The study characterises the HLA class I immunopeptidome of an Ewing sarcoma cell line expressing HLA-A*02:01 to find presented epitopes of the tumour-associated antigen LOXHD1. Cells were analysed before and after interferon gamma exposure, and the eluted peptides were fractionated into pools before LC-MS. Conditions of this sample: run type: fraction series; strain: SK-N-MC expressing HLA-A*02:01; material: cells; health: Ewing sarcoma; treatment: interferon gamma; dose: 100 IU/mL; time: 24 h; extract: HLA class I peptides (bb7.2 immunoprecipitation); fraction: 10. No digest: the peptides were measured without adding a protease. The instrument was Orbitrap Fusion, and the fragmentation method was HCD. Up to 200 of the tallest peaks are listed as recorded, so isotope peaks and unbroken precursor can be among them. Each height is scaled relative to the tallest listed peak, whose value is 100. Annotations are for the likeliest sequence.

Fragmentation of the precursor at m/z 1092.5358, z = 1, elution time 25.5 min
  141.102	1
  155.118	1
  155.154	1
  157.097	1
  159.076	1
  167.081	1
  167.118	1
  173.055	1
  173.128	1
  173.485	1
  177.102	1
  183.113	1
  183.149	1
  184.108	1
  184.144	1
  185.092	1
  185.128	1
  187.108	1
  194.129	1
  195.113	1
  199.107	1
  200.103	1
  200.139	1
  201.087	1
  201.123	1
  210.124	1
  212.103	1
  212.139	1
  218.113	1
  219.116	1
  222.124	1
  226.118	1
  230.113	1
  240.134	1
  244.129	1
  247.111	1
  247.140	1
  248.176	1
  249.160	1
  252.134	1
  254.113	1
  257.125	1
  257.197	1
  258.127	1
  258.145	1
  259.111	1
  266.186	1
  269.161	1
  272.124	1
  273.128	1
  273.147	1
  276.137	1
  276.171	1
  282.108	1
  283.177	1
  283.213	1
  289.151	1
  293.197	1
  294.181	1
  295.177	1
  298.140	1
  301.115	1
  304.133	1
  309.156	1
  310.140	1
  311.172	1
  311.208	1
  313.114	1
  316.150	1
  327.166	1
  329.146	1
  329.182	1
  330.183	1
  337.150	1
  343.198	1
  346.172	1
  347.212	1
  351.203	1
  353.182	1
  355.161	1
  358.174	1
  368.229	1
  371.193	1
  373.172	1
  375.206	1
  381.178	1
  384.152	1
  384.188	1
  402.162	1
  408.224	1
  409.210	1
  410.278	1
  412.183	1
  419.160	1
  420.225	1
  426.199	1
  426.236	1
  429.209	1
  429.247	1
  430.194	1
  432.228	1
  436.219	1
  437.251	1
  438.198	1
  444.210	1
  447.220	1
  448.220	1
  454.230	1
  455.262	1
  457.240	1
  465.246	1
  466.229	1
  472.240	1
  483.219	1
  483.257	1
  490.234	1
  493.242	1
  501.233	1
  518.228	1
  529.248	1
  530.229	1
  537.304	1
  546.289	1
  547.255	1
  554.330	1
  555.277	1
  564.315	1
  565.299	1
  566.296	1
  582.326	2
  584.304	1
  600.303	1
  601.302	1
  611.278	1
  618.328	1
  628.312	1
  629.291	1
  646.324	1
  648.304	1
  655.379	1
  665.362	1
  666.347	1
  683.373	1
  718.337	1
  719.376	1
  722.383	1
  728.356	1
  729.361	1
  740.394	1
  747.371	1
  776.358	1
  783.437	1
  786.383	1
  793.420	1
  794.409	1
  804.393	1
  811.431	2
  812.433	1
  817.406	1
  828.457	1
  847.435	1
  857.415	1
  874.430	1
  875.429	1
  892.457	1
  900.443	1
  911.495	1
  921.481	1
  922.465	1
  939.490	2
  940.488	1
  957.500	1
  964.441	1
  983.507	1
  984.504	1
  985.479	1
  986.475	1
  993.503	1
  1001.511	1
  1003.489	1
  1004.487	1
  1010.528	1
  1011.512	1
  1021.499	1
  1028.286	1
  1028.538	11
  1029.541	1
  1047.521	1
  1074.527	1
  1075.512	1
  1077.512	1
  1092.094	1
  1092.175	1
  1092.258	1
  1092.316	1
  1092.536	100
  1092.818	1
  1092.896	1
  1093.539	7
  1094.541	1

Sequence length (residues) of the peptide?
Peptide length = 11 residues.

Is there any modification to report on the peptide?
Yes, the peptide carries oxidation on M2.

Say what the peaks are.
218.113	y(2) +QA
289.151	y(3) +A
346.172	y(4) +G
447.220	y(5) +T
546.289	y(6) +V
718.337	y(8) +GD
817.406	y(9) +V
964.441	y(10) +M[+15.9949]
276.137	b(2) +KM[+15.9949]
375.206	b(3) +V
432.228	b(4) +G
547.255	b(5) +D
646.324	b(6) +V
747.371	b(7) +T
804.393	b(8) +G
875.429	b(9) +A
1003.489	b(10) +Q
200.103	y(2)-H2O
429.209	y(5)-H2O
430.194	y(5)-NH3
900.443	y(10)-CH4SO
212.139	b(2)-CH4SO
311.208	b(3)-CH4SO
368.229	b(4)-CH4SO
483.257	b(5)-CH4SO
529.248	b(5)-H2O
530.229	b(5)-NH3
582.326	b(6)-CH4SO
628.312	b(6)-H2O
629.291	b(6)-NH3
683.373	b(7)-CH4SO
729.361	b(7)-H2O
740.394	b(8)-CH4SO
786.383	b(8)-H2O
811.431	b(9)-CH4SO
857.415	b(9)-H2O
939.490	b(10)-CH4SO
985.479	b(10)-H2O
347.212	a(3)
618.328	a(6)
719.376	a(7)
847.435	a(9)
1028.538	parent-CH4SO
1074.527	parent-H2O
1075.512	parent-NH3
1092.536	parent
212.103	internal-TGA-H2O
230.113	internal-TGA
240.134	internal-VTG-H2O
257.125	internal-GAQ
258.145	internal-VTG
272.124	internal-VGD
298.140	internal-DVT-H2O
304.133	internal-M[+15.9949]VG
316.150	internal-DVT
329.182	internal-VTGA
358.174	internal-TGAQ
371.193	internal-VGDV
373.172	internal-GDVT
419.160	internal-M[+15.9949]VGD
273.128	internal-VGD iso1
448.220	y(5) iso1
812.433	b(9)-CH4SO iso1
940.488	b(10)-CH4SO iso1
986.475	b(10)-H2O iso1
1004.487	b(10) iso1
1029.541	parent-CH4SO iso1
1093.539	parent iso1
1094.541	parent iso2

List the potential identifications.
#1 KM[+15.9949]VGDVTGAQA, 99%

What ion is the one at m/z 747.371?
That's b(7) at m/z 747.371, in other words the first 7 residues (KMVGDVT), charge 1+.

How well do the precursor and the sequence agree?
Calc. m/z 1092.5354, error +0.4 ppm.